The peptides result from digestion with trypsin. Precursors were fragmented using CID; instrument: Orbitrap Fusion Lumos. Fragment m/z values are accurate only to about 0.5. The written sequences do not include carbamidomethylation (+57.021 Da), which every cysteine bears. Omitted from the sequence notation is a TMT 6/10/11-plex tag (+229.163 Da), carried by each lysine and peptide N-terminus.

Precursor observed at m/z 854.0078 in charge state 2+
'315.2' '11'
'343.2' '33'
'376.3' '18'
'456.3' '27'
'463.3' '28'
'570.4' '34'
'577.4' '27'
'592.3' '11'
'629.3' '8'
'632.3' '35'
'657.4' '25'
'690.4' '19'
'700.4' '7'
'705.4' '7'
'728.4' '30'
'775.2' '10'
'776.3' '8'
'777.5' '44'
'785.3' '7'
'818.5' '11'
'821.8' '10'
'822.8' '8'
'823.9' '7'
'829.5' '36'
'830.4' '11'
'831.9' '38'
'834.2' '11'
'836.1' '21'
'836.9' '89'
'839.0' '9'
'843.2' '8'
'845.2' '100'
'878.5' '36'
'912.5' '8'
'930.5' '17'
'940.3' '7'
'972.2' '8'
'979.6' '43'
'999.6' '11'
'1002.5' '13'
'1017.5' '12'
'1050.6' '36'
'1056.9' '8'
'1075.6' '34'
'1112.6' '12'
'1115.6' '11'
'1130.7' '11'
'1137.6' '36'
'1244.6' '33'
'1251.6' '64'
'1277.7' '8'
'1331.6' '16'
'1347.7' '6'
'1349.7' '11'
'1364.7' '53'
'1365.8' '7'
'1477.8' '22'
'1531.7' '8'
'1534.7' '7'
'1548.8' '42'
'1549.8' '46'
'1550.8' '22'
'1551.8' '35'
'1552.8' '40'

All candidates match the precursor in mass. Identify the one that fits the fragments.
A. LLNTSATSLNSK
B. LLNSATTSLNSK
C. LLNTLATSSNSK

B
Matching b and y ions: 18 for A, 22 for B and 12 for C.

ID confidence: 99%
Ions assigned:
p-H2O(2+) 845.2
y10 1251.6
y11 1364.7
y5 777.5
y7 979.6
y9 1137.6
b6 829.5
y8 1050.6
y6 878.5
b3 570.4
b10 1244.6
b1 343.2
b5 728.4
y2 463.3
b2 456.3
y3 577.4
b4 657.4
y4 690.4
y1 376.3
b7 930.5
b11 1331.6
b8 1017.5
b9-H2O 1112.6
a1 315.2
b9 1130.7
b8-H2O 999.6
b6 isotope 830.4
b7-H2O 912.5
a4 629.3
y11 isotope 1365.8
a5 700.4
y11-NH3 1347.7